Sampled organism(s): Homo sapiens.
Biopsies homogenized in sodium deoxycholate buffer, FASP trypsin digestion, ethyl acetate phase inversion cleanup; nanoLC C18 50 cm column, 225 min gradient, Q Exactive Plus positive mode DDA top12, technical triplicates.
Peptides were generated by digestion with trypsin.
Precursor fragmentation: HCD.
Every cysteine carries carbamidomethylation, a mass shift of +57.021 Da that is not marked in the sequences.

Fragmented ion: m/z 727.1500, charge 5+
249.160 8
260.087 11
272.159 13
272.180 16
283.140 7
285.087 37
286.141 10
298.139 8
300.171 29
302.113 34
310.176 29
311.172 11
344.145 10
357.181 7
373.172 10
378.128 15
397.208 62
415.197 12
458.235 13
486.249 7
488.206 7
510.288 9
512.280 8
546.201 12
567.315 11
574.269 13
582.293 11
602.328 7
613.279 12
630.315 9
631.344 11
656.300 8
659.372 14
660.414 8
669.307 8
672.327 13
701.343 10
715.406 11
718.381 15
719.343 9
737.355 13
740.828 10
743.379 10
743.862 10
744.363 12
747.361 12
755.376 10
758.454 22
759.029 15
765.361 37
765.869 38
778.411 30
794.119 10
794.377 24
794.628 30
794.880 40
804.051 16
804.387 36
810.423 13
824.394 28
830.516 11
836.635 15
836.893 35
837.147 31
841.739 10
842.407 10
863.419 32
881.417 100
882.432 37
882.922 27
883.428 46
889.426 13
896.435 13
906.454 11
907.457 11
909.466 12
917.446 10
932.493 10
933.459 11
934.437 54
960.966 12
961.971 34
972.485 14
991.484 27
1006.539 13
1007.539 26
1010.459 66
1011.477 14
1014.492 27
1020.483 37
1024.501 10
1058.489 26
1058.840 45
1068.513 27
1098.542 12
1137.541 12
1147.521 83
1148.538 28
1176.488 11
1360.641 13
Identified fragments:
* 310.176 = y2+ +YK
* 397.208 = y3+ +S
* 510.288 = y4+ +I
* 567.315 = y5+ +G
* 824.394 = y7+ +PC
* 881.417 = y8+ +G
* 1010.459 = y9+ +E
* 1147.521 = y10+ +H
* 574.269 = y10++
* 1360.641 = y12+ +NV
* 737.355 = y13++ +L
* 882.922 = y16++ +GSF
* 960.966 = y18++ +GV
* 804.051 = y23+++
* 841.739 = y24+++ +L
* 934.437 = y26+++ +DY
* 1058.489 = y30+++
* 272.159 = b3+ +SAL
* 458.235 = b4+ +W
* 917.446 = b26+++
* 863.419 = y8-H2O+
* 1020.483 = y19-H2O++
* 260.087 = internal-DSG
* 286.141 = internal-GLD
* 373.172 = internal-DSGL
* 415.197 = internal-LWD
* 804.387 = y23+++ iso1
* 883.428 = y16++ iso1
First choice: SALWDSGLDYLHGTGHGVGSFLNVHEGPCGISYK picked at isotope +1 0.90
Monoisotopic mass: 3629.6998 Da; Intensity explained: 40%; Backbone bonds with an ion: 17 of 33; Stretches of unproven order: S1-L3, D5-L8, D9-Y10, H12-H16, G17-V18, G19-F21, N23-V24, P28-C29, Y33-K34